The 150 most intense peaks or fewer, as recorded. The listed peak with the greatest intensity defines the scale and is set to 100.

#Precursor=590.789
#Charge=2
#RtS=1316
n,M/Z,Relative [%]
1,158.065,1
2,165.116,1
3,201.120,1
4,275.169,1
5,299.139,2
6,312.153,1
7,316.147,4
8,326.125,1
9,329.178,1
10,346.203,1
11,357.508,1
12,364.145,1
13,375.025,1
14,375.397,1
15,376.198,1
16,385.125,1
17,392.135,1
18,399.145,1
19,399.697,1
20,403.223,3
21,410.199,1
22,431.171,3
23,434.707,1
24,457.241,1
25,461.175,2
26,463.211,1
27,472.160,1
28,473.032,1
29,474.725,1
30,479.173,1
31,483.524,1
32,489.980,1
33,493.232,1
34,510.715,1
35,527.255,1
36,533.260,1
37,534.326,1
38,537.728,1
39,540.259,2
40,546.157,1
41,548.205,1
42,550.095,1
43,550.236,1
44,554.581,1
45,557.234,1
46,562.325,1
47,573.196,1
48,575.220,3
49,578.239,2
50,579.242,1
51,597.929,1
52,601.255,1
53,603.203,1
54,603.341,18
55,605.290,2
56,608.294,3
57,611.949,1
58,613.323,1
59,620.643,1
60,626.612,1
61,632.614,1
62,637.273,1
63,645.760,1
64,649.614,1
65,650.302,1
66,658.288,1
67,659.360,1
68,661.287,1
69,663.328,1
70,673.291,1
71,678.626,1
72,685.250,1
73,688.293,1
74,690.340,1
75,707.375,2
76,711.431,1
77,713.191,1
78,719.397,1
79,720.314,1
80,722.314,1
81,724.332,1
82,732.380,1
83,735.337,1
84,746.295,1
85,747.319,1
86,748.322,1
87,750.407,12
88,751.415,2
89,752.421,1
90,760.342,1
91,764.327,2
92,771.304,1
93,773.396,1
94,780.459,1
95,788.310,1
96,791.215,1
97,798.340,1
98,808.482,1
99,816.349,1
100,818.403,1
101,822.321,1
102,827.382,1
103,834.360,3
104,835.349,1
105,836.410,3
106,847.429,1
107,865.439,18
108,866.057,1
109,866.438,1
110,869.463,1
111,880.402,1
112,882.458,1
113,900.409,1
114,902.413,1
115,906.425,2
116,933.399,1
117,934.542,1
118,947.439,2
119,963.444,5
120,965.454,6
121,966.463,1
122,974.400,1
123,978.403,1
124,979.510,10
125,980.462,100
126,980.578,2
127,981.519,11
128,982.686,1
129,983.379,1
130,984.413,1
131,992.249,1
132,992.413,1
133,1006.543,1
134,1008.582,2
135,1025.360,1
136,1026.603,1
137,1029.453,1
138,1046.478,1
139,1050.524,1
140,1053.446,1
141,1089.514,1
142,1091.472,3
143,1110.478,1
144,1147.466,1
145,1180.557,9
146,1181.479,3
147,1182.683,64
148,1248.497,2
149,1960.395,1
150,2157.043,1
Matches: {"TVDDFISQGAK": "99%"}
Modifications: none; Chemical formula: C51H81N13O19; Theoretical neutral mass: 1179.5772 Da; Share of listed intensity explained: 44%; Protein: Phenylacetyl-CoA ligase-like protein (PDIGIT_LOCUS2906, A0A9W4U7L1); Protein's organism: Periconia digitata
Fragment matches: b(2) at 201.120; y(3) at 275.169; b(3) at 316.147; ISQ internal at 329.178; y(4) at 403.223; b(4) at 431.171; DFIS internal at 463.211; y(10)++ at 540.259; b(5) at 578.239; b(5) isotope at 579.242; y(6) at 603.341; y(7) at 750.407; y(7) isotope at 751.415; y(7) 2nd isotope at 752.421; b(7)-H2O at 760.342; y(8)-H2O at 847.429; y(8) at 865.439; y(8) isotope at 866.438; b(8) at 906.425; b(9) at 963.444; y(9) at 980.462

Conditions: Sample species: Periconia digitata. Conditions of this sample: strain: Y3 (CNCM I-4278); material: mycelium. Proteins were subjected to digestion with trypsin. MS/MS acquired on timsTOF Pro.